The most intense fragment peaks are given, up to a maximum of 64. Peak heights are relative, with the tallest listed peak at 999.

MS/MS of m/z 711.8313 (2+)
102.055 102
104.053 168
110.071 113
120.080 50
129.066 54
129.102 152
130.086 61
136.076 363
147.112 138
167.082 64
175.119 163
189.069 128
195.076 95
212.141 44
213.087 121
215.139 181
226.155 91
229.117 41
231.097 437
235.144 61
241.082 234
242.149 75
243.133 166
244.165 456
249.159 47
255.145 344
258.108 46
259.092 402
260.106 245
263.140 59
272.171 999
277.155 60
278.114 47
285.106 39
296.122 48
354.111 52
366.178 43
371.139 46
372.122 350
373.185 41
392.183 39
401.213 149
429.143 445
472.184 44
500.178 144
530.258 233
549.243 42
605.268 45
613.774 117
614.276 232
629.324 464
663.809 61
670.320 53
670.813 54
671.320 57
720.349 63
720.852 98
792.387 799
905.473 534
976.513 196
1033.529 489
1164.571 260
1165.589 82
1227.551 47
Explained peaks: 272.171 y2, 792.387 y6, 905.473 y7, 1033.529 y9, 629.324 y5, 429.143 b4-H2O, 231.097 a2, 259.092 b2, 136.076 imm(Y), 372.122 b3-H2O, 255.145 y2-NH3, 1164.571 y10, 260.106 int. MGA, 241.082 b2-H2O, 530.258 y4, 976.513 y8, 104.053 imm(M), 175.119 y1, 401.213 y3, 500.178 b5-H2O, 189.069 int. MG, 102.055 a1, 242.149 int. GAL, 235.144 int. YV-CO, 277.155 int. LY, 263.140 int. YV, 129.066 int. GA, 249.159 int. LY-CO, 229.117 int. VE, 392.183 int. YVE
Candidate sequences:
1. EEMGALYVEEPR (0.99)
Modifications: none | Molecular formula: C61H95N15O22S | Precursor error: -1.1 ppm | Bonds covered: 10 of 11 | Precursor neutral mass: 1421.648 Da

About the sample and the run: Sample conditions: run type: standard. Fragmentation method: HCD. The sample consists of synthetic peptides.